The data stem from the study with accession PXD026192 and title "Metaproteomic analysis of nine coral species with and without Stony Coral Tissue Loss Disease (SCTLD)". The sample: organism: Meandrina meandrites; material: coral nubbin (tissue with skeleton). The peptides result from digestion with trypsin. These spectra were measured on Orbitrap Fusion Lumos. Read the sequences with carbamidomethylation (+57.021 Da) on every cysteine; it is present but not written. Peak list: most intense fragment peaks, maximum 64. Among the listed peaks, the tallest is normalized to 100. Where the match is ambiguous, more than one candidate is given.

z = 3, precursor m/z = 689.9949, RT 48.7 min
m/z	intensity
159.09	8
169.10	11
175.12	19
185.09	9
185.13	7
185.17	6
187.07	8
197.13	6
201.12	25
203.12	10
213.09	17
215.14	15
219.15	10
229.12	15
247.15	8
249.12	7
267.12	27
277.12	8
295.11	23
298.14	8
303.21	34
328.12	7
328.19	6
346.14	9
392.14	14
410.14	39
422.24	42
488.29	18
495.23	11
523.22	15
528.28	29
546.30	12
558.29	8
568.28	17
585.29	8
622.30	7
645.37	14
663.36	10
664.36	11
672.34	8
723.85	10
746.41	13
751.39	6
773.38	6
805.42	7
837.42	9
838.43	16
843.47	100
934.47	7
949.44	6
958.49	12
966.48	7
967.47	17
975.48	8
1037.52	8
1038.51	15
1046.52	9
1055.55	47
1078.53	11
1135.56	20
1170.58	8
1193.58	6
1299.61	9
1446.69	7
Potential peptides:
#1 M(ox)FDIVFEDPDPAKQ(deam)DKR, outside chance, 30%
#2 something else, favoured, 70%
Neutral mass: 2066.963 Da
Interpreted peaks:
175.12,y1+
303.21,y2+
746.41,y6+
843.47,y7+
422.24,y7++
958.49,y8+
1055.55,y9+
528.28,y9++
1170.58,y10+
1299.61,y11+
1446.69,y12+
723.85,y12++
773.38,y13++
295.11,b2+
410.14,b3+
523.22,b4+
622.30,b5+
1038.51,y9-NH3+
346.14,b3-CH4SO+
558.29,b5-CH4SO+
949.44,b8-CH4SO+
267.12,a2+
495.23,a4+
169.10,internal-PA
185.09,internal-DP-CO
201.12,internal-DI-CO
213.09,internal-DP
219.15,internal-VF-CO
229.12,internal-DI
247.15,internal-VF
249.12,internal-FE-CO
277.12,internal-FE
328.12,internal-DPD
328.19,internal-DIV
392.14,internal-FED